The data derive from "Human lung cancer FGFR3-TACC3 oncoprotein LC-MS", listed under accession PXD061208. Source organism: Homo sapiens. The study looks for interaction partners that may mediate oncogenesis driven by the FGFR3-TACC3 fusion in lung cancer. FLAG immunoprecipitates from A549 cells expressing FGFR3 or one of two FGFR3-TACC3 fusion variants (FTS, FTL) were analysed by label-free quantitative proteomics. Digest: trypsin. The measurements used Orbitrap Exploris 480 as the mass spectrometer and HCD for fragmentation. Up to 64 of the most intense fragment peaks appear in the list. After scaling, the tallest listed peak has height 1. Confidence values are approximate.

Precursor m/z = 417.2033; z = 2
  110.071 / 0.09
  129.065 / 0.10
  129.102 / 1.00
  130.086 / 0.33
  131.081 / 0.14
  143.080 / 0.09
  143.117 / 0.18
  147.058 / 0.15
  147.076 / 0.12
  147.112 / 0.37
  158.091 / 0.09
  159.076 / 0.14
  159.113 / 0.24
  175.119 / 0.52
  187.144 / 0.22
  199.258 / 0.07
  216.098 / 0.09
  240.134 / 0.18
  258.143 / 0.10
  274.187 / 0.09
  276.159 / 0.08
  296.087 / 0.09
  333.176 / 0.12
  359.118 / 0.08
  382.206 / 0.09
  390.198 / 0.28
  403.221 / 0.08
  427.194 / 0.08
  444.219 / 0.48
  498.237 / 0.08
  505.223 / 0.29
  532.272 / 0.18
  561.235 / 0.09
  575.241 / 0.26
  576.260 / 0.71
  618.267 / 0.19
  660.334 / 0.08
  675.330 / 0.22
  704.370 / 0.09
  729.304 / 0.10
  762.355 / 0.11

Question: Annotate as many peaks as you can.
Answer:
147.112  y1
276.159  y2
333.176  y3
390.198  y4
505.223  y5
576.260  y6
675.330  y7
762.355  y8
159.076  b2
258.143  b3
129.102  y1-H2O
130.086  y1-NH3
240.134  b3-H2O
131.081  a2
359.118  internal N[Deamidated]GGE

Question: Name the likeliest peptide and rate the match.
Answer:
1) ASVAN[Deamidated]GGEK: confident, 99%